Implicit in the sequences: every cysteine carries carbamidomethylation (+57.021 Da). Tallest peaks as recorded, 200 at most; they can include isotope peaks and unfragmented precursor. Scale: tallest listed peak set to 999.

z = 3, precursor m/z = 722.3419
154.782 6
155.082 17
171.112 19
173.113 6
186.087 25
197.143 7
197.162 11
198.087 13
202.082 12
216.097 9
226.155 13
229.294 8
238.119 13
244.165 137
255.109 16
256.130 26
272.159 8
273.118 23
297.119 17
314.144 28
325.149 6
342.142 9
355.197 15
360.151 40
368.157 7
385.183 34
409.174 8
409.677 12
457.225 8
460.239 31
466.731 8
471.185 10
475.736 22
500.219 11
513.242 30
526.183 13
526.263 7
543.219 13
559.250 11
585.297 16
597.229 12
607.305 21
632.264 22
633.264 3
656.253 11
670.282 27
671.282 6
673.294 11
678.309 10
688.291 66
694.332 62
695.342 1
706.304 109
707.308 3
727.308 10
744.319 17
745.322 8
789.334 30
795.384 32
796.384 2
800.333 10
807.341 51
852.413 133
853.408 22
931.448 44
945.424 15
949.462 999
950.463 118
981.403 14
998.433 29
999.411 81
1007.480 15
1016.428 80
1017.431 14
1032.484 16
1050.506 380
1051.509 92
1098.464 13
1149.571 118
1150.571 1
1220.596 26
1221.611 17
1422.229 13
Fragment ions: 244.165 -> y2 +PK, 460.239 -> y4 +SE, 607.305 -> y5 +F, 694.332 -> y6 +S, 795.384 -> y7 +T, 852.413 -> y8 +G, 949.462 -> y9 +P, 1050.506 -> y10 +T, 1149.571 -> y11 +V, 1220.596 -> y12 +A, 273.118 -> b3 +GSQ, 360.151 -> b4 +S, 632.264 -> b7 +SNA, 1016.428 -> b11, 226.155 -> y2-H2O, 355.197 -> y3-H2O, 931.448 -> y9-H2O, 1032.484 -> y10-H2O, 255.109 -> b3-H2O, 342.142 -> b4-H2O, 543.219 -> b6-H2O, 998.433 -> b11-H2O, 999.411 -> b11-NH3, 1098.464 -> b12-NH3, 155.082 -> int(PG), 171.112 -> int(AV), 186.087 -> int(NA), 198.087 -> int(SQ-H2O), 202.082 -> int(SN), 216.097 -> int(SQ), 238.119 -> int(TPG-H2O), 256.130 -> int(TPG), 272.159 -> int(AVT), 314.144 -> int(GQQ), 385.183 -> int(AGQQ), 633.264 -> b7 M+1, 796.384 -> y7 M+1, 950.463 -> y9 M+1, 1017.431 -> b11 M+1, 1051.509 -> y10 M+1, 1150.571 -> y11 M+1
Top hit: GSQSSNAGQQAVTPGTSFSEPK - firm, 99%
Precursor mass error: +0.3 ppm
Explained intensity: 80%
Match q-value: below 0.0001
Taxon: Sordaria macrospora
Precursor neutral mass: 2164.004 Da
Stretches of unproven order: G1-Q3, S5-A7, G8-Q10, S19-E20, P21-K22

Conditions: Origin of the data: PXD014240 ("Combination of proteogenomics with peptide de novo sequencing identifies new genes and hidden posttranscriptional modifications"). Biological source: Sordaria macrospora. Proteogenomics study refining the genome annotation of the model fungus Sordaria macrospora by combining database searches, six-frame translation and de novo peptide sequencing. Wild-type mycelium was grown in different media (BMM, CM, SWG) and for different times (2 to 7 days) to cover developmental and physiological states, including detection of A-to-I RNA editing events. Enzyme: trypsin.